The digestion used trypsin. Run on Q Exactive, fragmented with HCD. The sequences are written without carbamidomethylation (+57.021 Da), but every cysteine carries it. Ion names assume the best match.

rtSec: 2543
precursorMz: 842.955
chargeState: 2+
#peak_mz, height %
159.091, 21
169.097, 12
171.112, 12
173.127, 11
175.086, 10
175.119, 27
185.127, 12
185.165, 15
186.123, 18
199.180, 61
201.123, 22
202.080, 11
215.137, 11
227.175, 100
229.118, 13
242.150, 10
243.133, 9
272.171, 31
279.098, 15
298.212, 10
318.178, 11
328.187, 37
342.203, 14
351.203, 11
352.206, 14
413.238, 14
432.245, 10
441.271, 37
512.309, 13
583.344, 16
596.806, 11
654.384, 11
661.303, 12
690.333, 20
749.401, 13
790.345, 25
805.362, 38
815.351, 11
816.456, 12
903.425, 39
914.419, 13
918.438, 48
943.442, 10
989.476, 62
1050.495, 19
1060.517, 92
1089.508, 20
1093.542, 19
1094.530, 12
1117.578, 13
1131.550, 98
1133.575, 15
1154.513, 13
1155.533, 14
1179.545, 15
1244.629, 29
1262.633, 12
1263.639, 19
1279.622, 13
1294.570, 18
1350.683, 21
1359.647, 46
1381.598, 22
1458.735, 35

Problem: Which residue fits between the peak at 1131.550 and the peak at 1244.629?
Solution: Spacing 113.079 -> leucine or isoleucine (L/I), residue mass 113.084.

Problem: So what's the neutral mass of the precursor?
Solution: Computed: 1683.895 Da. Method: (m/z − 1.00728) × 2.

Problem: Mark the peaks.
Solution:
171.112,internal VA
185.127,internal LA
199.180,a2
201.123,y2-NH3
227.175,b2
229.118,internal DL
328.187,internal LVD
432.245,y4
441.271,b4
690.333,y6
805.362,y7
918.438,y8
989.476,y9
1060.517,y10
1131.550,y11
1244.629,y12
1350.683,b13-H2O
1359.647,y13
1458.735,y14

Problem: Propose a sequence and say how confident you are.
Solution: LLVDLAAAIDEEDVAK (confidence 99%)

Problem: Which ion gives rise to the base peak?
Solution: That's b2 at m/z 227.175, in other words the first 2 residues (LL), charge 1+.

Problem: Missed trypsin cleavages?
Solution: None present.